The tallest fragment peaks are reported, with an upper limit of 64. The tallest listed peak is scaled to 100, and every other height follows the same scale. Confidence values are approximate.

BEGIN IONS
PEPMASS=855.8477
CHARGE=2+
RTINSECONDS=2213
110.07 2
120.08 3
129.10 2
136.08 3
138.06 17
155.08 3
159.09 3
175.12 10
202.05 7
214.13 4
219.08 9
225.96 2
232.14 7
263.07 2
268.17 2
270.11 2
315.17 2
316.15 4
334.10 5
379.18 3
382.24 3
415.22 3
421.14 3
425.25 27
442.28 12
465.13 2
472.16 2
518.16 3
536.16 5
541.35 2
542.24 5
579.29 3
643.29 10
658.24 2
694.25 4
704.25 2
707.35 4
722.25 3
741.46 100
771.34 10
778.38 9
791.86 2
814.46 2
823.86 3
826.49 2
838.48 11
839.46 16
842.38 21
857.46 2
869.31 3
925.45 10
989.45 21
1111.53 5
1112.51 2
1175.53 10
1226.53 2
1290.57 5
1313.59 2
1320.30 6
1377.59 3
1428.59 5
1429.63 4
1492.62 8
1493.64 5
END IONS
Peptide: AM[Oxidation]DSDWFAQTYM[Oxidation]GR
Reliability: 0.99
Formula: C73H103N19O25S2; Precursor error: -0.3 ppm; Intensity explained: 44%; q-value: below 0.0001; Precursor neutral mass: 1709.681 Da; Order not shown by the fragments: A1-M2
Ions assigned: 120.08 imm. F; 136.08 imm. Y; 155.08 b2-CH4SO; 159.09 imm. W; 175.12 y1; 214.13 y2-H2O; 219.08 b2; 232.14 y2; 270.11 b3-CH4SO; 315.17 y3-CH4SO; 334.10 b3; 379.18 y3; 421.14 b4; 518.16 b5-H2O; 536.16 b5; 542.24 y4; 579.29 y5-CH4SO; 643.29 y5; 658.24 b6-CH4SO; 694.25 a6; 707.35 y6-CH4SO; 722.25 b6; 771.34 y6; 778.38 y7-CH4SO; 842.38 y7; 869.31 b7; 925.45 y8-CH4SO; 989.45 y8; 1111.53 y9-CH4SO; 1175.53 y9; 1290.57 y10; 1313.59 y11-CH4SO; 1377.59 y11; 1492.62 y12

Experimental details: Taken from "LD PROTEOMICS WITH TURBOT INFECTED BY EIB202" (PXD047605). Source species: Scophthalmus maximus. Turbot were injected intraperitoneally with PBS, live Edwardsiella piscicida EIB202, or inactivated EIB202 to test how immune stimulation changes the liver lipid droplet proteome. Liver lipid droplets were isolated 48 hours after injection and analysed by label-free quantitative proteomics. The enzyme used for digestion was trypsin. Instrument = Q Exactive HF; fragmentation = HCD.